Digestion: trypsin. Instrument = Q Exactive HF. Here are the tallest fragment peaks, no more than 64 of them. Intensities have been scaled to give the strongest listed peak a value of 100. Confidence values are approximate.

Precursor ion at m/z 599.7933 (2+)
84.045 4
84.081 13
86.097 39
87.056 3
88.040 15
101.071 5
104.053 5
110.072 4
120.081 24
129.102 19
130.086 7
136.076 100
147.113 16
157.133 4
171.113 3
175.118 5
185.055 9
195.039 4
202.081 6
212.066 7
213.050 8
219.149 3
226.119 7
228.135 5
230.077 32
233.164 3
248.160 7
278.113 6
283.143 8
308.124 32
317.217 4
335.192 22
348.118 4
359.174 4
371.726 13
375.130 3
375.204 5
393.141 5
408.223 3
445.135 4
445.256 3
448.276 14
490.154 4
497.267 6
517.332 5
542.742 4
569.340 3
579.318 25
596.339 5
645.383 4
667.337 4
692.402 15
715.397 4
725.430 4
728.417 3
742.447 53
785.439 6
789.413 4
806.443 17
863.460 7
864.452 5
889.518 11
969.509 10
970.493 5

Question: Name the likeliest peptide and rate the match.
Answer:
- DNYNIMLSTK (prob. 0.99)

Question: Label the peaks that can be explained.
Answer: 136.076 [Y immonium], 86.097 [L/I immonium], 230.077 [b2], 579.318 [y5], 335.192 [y3], 129.102 [y1-H2O], 806.443 [y7], 147.113 [y1], 88.040 [a1], 692.402 [y6], 448.276 [y4], 84.081 [K-NH3 immonium], 969.509 [y8], 213.050 [b2-NH3], 130.086 [y1-NH3], 248.160 [y2], 212.066 [b2-H2O], 278.113 [NY internal], 202.081 [a2], 228.135 [NI internal], 104.053 [M immonium], 393.141 [b3], 490.154 [b4-NH3], 359.174 [NIM internal], 789.413 [y7-NH3], 87.056 [N immonium], 375.130 [b3-H2O]

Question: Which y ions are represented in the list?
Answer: y1, y2, y3, y4, y5, y6, y7 and y8.

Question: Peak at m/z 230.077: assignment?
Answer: Ion b2 is the peak at m/z 230.077: the first 2 residues (DN), charge 1+.

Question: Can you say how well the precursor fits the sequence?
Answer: The computed m/z is 599.7923; the error is therefore +1.7 ppm.